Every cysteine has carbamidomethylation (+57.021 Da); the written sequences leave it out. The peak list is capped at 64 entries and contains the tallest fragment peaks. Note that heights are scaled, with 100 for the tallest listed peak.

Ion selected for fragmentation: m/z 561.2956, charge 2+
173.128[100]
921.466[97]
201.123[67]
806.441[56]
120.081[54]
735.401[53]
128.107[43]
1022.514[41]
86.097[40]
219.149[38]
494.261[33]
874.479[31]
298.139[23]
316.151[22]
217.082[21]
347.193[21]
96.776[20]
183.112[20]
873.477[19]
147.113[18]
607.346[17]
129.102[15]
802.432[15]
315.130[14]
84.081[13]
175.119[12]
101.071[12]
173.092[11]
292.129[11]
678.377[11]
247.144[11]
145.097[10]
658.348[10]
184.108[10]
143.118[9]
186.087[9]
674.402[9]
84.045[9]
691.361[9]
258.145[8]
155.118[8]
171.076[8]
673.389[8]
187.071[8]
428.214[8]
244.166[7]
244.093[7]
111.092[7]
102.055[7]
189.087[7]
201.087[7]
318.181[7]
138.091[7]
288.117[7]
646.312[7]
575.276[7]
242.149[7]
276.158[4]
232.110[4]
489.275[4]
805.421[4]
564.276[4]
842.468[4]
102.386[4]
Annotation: 173.128 (a2), 921.466 (y9), 201.123 (b2), 806.441 (y8), 120.081 (immonium F), 735.401 (y7), 1022.514 (y10), 86.097 (immonium L/I), 494.261 (y4), 298.139 (b3-H2O), 316.151 (b3), 217.082 (int. TD), 347.193 (y3), 183.112 (b2-H2O), 147.113 (y1), 607.346 (y5), 129.102 (y1-H2O), 315.130 (int. DAGA), 84.081 (immonium K-NH3), 173.092 (int. AE-CO), 678.377 (y6), 84.045 (immonium E-H2O), 258.145 (y2-H2O), 187.071 (int. DA), 244.093 (int. DAG), 102.055 (immonium E), 189.087 (int. TD-CO), 201.087 (int. AE), 288.117 (int. TDA), 242.149 (int. GAL), 276.158 (y2)
Proposed sequence: VTDAGALFAEK
Confidence in the match: 99%
Other possibilities: none found
Mods: none | Chemical formula: C50H80N12O17 | Matched intensity: 68% | Observed mass: 1120.577 Da | Residues whose order the peaks leave open: none

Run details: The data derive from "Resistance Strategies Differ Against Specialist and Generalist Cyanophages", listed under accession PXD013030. Experimental condition: organism: Synechococcus; treatment: cyanophage infection. The proteins had been digested by trypsin. Fragment spectra were generated by HCD and measured on Q Exactive.